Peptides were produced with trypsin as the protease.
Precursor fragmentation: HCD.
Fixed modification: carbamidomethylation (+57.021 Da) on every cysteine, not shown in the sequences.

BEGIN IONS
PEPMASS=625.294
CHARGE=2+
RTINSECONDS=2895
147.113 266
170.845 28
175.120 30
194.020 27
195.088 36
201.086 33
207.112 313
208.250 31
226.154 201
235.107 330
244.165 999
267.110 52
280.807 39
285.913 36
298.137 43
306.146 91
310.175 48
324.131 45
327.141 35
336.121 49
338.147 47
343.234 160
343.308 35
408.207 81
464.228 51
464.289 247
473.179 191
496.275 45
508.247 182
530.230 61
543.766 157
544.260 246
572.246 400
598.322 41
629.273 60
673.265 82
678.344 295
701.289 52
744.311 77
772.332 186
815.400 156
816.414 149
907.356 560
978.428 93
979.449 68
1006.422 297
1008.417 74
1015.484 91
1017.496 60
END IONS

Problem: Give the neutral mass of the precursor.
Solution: It comes to 1248.573 Da, via (m/z − 1.00728) × 2.

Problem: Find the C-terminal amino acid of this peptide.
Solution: Lysine (K).

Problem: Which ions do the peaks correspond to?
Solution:
ion	m/z
y1 +K	147.113
y2 +P	244.165
y3 +V	343.234
y6 +GYD	678.344
y7 +H	815.400
y7 2+	408.207
y9 +AE	1015.484
y9 2+	508.247
y10 2+ +A	543.766
b2 +YA	235.107
b3 +A	306.146
b5 +EH	572.246
b6 +G	629.273
b8 +YD	907.356
b9 +V	1006.422
y2-H2O	226.154
a2	207.112
a9	978.428
internal HG	195.088
internal AE	201.086
internal EH	267.110
internal EHG	324.131
internal GYD	336.121
internal AEH	338.147
internal HGYD	473.179

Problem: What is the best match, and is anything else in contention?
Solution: YAAEHGYDVPK (0.99)

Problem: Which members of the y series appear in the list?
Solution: y1, y2, y3, y6, y7, y9 and y10.

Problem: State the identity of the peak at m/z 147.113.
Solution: m/z 147.113 is identified as y1, representing the last residue (K), charge 1+.

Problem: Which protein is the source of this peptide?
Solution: Pyruvate dehydrogenase E1 component (B9G79_16325, A0A1Z3NC53, Bdellovibrio bacteriovorus), residues 160 to 170.